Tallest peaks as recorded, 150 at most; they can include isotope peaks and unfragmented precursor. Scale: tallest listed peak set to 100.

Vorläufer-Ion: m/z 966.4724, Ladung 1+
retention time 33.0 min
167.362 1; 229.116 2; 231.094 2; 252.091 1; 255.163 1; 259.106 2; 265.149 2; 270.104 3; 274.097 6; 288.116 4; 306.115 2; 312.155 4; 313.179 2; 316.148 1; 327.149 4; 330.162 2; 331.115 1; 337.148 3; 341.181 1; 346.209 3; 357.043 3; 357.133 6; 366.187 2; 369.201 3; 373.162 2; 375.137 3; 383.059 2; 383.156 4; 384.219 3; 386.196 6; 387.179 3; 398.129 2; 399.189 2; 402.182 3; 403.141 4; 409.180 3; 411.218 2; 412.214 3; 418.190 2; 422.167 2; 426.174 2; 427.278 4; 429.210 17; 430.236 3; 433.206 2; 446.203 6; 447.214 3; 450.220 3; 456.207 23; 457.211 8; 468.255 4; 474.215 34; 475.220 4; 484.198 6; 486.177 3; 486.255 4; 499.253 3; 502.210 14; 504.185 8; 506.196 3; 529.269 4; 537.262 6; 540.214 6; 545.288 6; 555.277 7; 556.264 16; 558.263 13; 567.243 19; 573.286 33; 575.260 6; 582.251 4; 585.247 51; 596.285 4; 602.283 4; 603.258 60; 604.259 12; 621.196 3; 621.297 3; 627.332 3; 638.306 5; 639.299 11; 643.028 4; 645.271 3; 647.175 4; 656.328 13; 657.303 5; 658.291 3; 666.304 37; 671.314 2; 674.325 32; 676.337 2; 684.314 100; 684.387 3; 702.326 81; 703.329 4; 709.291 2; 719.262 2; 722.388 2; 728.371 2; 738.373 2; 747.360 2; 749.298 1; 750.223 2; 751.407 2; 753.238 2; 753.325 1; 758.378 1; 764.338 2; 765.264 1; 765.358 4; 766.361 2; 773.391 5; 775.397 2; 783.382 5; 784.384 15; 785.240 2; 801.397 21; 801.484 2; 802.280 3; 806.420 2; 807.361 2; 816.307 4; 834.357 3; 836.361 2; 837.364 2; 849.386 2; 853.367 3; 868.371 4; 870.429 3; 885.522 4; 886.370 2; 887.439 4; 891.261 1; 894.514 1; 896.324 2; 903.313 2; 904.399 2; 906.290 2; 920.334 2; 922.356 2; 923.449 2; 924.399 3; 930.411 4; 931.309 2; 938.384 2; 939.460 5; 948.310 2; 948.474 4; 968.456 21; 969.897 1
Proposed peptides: {"EVSGETVVF": "firm"}
Modified residues: none
Intensity explained: 46%
Bond coverage: 6 of 8
From protein: Proteasome adapter and scaffold protein ECM29 (ECPAS, Q5VYK3)
Measured neutral mass: 965.465 Da
Peak annotations: 265.149 y2+, 229.116 b2+, 316.148 b3+, 502.210 b5+, 603.258 b6+, 702.326 b7+, 801.397 b8+, 346.209 y3-H2O+, 484.198 b5-H2O+, 585.247 b6-H2O+, 684.314 b7-H2O+, 783.382 b8-H2O+, 474.215 a5+, 575.260 a6+, 674.325 a7+, 773.391 a8+, 270.104 internal-GET-H2O, 274.097 internal-SGE, 288.116 internal-GET, 312.155 internal-ETV-H2O, 330.162 internal-ETV, 387.179 internal-GETV, 475.220 a5+ M+1, 604.259 b6+ M+1, 703.329 b7+ M+1

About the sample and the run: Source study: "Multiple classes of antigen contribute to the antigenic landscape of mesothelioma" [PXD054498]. Source organism: Homo sapiens. Sample conditions: material: pleural effusion cells; clinical group: epithelioid malignant pleural mesothelioma; extract: HLA class I peptides (W6/32 immunoprecipitation). Note that the peptides were measured with no protease digestion. Source instrument: Bruker Daltonics timsTOF series.